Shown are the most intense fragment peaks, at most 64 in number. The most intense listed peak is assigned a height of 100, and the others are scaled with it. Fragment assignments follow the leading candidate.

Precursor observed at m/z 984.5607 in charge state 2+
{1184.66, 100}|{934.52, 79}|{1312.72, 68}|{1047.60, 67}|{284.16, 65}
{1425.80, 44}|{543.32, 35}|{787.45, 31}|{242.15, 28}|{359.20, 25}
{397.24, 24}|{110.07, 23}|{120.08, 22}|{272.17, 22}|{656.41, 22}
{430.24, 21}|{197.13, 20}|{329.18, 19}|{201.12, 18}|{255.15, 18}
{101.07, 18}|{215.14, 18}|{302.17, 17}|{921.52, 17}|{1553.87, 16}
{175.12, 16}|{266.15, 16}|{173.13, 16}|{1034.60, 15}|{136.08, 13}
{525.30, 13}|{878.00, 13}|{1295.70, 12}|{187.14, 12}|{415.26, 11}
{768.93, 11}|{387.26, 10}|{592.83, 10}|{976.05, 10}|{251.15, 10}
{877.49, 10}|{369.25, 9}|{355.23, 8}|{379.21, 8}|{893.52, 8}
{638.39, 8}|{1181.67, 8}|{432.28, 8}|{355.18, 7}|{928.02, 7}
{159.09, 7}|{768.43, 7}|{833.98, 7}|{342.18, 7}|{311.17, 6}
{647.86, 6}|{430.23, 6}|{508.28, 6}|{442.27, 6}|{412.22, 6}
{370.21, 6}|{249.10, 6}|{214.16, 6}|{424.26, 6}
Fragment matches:
175.12	y1
272.17	y2
359.20	y3
430.24	y4
787.45	y7
934.52	y8
1047.60	y9
1184.66	y10
592.83	y10^2
1553.87	y13
833.98	y14^2
877.49	y15^2
928.02	y16^2
215.14	b2
302.17	b3
415.26	b4
921.52	b8
1034.60	b9
1181.67	b10
1312.72	b11
1425.80	b12
255.15	y2-NH3
342.18	y3-NH3
768.43	y13-H2O^2
768.93	y13-NH3^2
197.13	b2-H2O
284.16	b3-H2O
397.24	b4-H2O
525.30	b5-H2O
638.39	b6-H2O
647.86	b11-H2O^2
187.14	a2
387.26	a4
893.52	a8
976.05	p-NH3^2
173.13	SL-CO internal
201.12	SL internal
214.16	LQ-CO internal
242.15	LQ internal
251.15	HL internal
311.17	SLQ-H2O internal
329.18	SLQ internal
355.23	LQL internal
370.21	QLQ internal
379.21	LQH internal
430.23	TSLQ internal
442.27	SLQL internal
101.07	imm Q
110.07	imm H
120.08	imm F
878.00	y15^2 iso1
Possible peptides:
1) LTSLQLQHLFMILASPR (99%)
Precursor mass error: +2.1 ppm
Bonds covered: 14 of 16
Precursor neutral mass: 1967.107 Da

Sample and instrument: organism=Homo sapiens. Recorded for this sample: strain: HEK293; material: cells; method: SILAC labelling; fraction: 14. Digestion of the proteins employed trypsin. The technique used to fragment the peptides was HCD.